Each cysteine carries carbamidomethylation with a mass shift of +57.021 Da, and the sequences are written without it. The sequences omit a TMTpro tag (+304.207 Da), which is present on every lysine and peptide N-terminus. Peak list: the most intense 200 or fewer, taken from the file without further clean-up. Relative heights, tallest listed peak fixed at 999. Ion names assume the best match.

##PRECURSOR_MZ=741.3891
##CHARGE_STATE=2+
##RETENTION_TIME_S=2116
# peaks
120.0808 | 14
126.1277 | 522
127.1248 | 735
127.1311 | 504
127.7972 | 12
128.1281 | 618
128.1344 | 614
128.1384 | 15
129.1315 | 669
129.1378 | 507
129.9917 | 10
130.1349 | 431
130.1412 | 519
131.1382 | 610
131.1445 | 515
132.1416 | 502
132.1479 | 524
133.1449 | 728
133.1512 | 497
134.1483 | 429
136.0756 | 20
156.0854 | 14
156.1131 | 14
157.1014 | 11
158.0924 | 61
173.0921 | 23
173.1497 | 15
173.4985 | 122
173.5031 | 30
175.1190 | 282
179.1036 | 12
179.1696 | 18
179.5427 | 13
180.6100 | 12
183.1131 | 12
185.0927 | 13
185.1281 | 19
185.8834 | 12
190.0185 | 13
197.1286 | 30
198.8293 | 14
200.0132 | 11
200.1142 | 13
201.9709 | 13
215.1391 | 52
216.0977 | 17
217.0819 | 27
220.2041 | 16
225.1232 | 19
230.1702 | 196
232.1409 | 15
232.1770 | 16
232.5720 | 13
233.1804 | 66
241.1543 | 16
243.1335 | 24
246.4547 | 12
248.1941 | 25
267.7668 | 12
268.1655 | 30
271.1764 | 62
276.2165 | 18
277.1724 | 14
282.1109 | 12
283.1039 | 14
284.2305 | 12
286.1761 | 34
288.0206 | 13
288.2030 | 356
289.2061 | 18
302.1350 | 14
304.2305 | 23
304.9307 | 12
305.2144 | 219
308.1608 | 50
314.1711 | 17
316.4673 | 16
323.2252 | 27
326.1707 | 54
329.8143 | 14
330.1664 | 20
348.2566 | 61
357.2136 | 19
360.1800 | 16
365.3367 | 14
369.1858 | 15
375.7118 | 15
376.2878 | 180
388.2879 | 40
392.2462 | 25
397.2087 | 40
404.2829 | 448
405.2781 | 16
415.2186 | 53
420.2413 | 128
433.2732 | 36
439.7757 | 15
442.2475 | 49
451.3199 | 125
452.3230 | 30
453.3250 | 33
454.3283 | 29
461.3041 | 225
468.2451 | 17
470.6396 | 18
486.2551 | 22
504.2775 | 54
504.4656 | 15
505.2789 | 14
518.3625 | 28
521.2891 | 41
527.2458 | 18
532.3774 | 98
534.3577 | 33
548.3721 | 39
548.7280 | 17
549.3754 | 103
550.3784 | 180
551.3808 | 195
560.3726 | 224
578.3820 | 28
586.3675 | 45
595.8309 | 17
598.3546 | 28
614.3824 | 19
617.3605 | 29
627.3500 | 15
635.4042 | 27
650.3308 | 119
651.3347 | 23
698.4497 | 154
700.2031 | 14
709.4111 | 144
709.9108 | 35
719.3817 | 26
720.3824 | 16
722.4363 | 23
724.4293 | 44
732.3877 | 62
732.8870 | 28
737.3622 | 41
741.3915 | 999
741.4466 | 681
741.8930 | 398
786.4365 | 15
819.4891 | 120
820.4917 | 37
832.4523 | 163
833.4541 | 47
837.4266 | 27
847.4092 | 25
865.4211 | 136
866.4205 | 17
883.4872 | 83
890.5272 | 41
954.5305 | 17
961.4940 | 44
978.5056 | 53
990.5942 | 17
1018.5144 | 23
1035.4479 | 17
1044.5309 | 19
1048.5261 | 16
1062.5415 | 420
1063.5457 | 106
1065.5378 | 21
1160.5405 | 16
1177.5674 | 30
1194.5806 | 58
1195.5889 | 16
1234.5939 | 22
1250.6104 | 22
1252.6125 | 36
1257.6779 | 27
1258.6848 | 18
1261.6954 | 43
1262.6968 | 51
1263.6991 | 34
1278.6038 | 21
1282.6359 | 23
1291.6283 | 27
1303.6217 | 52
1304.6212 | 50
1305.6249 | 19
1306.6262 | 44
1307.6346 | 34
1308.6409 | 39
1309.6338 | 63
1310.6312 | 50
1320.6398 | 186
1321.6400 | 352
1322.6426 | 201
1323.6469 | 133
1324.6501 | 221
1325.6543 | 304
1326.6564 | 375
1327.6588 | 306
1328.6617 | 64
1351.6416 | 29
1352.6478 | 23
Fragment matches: 175.1190 (y1+ +R); 288.2030 (y2+ +L); 504.2775 (y4+ +SE); 617.3605 (y5+ +L); 832.4523 (y7+ +SQ); 961.4940 (y8+ +E); 1062.5415 (y9+ +T); 420.2413 (b1+ +D); 521.2891 (b2+ +T); 650.3308 (b3+ +E); 737.3622 (b4+ +S); 865.4211 (b5+ +Q); 978.5056 (b6+ +L); 1065.5378 (b7+ +S); 1194.5806 (b8+ +E); 158.0924 (y1-NH3+); 271.1764 (y2-NH3+); 1044.5309 (y9-H2O+); 847.4092 (b5-H2O+); 392.2462 (a1+); 837.4266 (a5+); 732.3877 (precursor-H2O++); 741.3915 (precursor++); 330.1664 (internal LSE); 305.2144 (intact tag); 126.1277 (reporter ion); 127.1248 (reporter ion); 127.1311 (reporter ion); 128.1281 (reporter ion); 128.1344 (reporter ion); 128.1384 (reporter ion); 129.1315 (reporter ion); 129.1378 (reporter ion); 130.1349 (reporter ion); 130.1412 (reporter ion); 131.1382 (reporter ion); 131.1445 (reporter ion); 132.1416 (reporter ion); 132.1479 (reporter ion); 133.1449 (reporter ion); 133.1512 (reporter ion); 134.1483 (reporter ion); 289.2061 (y2+ iso1); 505.2789 (y4+ iso1); 651.3347 (b3+ iso1); 732.8870 (precursor-H2O++ iso1); 741.8930 (precursor++ iso1); 833.4541 (y7+ iso1); 866.4205 (b5+ iso1); 1063.5457 (y9+ iso1); 1195.5889 (b8+ iso1)
First choice: DTESQLSELR (confidence 99%)
PTMs: only the fixed ones
Error: -3.9 ppm
Intensity explained: 61%
Backbone bonds with an ion: 9 of 9
Source protein: Golgin subfamily A member 4 (Golga4, Q5U4E6)
Position in protein: 1702-1711
Neutral mass: 1480.764 Da

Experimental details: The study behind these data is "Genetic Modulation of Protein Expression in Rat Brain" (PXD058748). This sample is of Rattus norvegicus origin. The digesting enzyme was trypsin. MS/MS on Orbitrap Fusion, fragmentation by HCD.